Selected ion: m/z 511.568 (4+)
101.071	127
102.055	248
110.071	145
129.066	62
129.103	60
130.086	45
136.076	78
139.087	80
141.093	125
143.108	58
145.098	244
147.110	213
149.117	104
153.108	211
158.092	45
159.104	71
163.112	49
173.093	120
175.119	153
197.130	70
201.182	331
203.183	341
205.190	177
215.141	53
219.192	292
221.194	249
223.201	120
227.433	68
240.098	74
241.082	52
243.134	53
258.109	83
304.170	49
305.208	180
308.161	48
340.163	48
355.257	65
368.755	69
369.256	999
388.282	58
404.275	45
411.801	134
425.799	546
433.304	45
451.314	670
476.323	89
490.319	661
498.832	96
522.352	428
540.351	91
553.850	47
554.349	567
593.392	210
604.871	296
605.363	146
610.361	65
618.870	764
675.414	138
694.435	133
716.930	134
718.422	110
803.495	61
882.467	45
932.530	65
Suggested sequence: [iTRAQ8plex]-K[iTRAQ8plex]IEQELTAAK[iTRAQ8plex]
Match confidence: 99%
Modifications: an iTRAQ 8-plex tag on the N-terminus, an iTRAQ 8-plex tag on K1 and an iTRAQ 8-plex tag on K10
Explained intensity: 54%
Cleavages seen: 9 of 9
Protein's organism: Capra hircus
Order taken from the database: none
Matched peaks: {"451.31": "y1", "522.35": "y2", "593.39": "y3", "694.44": "y4", "369.26": "b1^2", "425.80": "b2^2", "490.32": "b3^2", "554.35": "b4^2", "618.87": "b5^2", "675.41": "b6^2", "433.30": "y1-H2O", "610.36": "b5-NH3^2", "716.93": "b7-H2O^2", "173.09": "TA internal", "243.13": "IE internal", "101.07": "Imm-Q", "102.06": "Imm-E", "305.21": "tag ion"}

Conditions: The specimen is from Capra hircus. Sample conditions: strain: Anhui white goat; material: ovary; itraq mix: prepubertal and pubertal ovaries. Proteins were cut into peptides with trypsin. Acquisition was done on Q Exactive HF.